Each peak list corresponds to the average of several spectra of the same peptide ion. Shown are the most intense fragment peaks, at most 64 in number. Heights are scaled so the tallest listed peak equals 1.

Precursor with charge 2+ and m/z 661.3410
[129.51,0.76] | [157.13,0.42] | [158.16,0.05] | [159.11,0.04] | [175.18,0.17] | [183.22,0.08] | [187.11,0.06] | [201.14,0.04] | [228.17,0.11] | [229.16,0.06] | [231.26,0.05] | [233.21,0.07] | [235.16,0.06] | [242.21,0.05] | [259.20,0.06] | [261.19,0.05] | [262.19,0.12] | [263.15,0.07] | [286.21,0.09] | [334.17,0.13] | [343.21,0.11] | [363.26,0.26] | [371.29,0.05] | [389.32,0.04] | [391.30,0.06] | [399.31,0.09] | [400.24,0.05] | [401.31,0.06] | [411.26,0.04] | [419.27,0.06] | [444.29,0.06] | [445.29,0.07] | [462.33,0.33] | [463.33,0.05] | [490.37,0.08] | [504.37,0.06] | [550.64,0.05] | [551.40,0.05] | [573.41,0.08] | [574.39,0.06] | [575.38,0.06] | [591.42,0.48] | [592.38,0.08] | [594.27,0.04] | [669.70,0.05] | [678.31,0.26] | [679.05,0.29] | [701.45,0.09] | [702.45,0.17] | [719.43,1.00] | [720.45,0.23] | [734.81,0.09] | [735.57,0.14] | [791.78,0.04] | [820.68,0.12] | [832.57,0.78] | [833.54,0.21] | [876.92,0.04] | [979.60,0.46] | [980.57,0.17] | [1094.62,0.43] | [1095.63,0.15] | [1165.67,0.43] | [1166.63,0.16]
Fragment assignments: {"157.13": "b2", "175.18": "y1", "228.17": "b3", "262.19": "y2", "343.21": "b4", "363.26": "y3", "444.29": "y4-H2O", "445.29": "y4-NH3", "462.33": "y4", "463.33": "y4 M+1", "573.41": "y5-H2O", "575.38": "a6", "591.42": "y5", "592.38": "y5 M+1", "701.45": "y6-H2O", "702.45": "y6-NH3", "719.43": "y6", "720.45": "y6 M+1", "832.57": "y7", "833.54": "y7 M+1", "979.60": "y8", "980.57": "y8 M+1", "1094.62": "y9", "1095.63": "y9 M+1", "1165.67": "y10", "1166.63": "y10 M+1"}
Suggested sequence: GVADFLQEVTSR (confident)
Modified residues: none | Chemical formula: C57H92N16O20 | Bonds covered: 10 of 11

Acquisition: The material is from Zea mays. Fragmentation mode: HCD. Fragment m/z values are accurate only to about 0.5.